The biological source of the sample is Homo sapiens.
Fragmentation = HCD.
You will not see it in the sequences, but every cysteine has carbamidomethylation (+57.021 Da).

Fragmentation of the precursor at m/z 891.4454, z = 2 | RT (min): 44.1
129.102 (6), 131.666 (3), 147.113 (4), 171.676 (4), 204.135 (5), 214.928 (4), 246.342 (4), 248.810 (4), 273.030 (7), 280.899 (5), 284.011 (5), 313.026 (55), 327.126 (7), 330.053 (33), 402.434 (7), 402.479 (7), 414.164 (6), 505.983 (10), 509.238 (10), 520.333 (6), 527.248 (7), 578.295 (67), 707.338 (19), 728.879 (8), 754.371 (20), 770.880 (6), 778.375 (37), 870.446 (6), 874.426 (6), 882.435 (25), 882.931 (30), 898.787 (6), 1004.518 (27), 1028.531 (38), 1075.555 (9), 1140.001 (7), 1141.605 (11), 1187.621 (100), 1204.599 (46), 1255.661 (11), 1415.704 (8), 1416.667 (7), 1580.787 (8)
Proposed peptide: [-17.0265]-QSQSLNIHIAEPNYGK
Posterior probability: 99%
Chemical formula: C78H120N22O26
Mass error: +1.0 ppm
Matched intensity: 49%
Protein: Ribonucleoside-diphosphate reductase large subunit (RRM1, P23921)
Residues: 704-719
Taxon: Homo sapiens
Marked peaks: {"129.102": "y1-18", "147.113": "y1", "204.135": "y2", "414.164": "b4", "509.238": "b5-18", "527.248": "b5", "578.295": "y5", "707.338": "y6", "754.371": "b7", "778.375": "y7", "874.426": "y8-17", "882.435": "p-18(2+)", "882.931": "p-17(2+)", "1004.518": "b9", "1075.555": "b10", "1141.605": "y10", "1204.599": "b11", "1415.704": "b13"}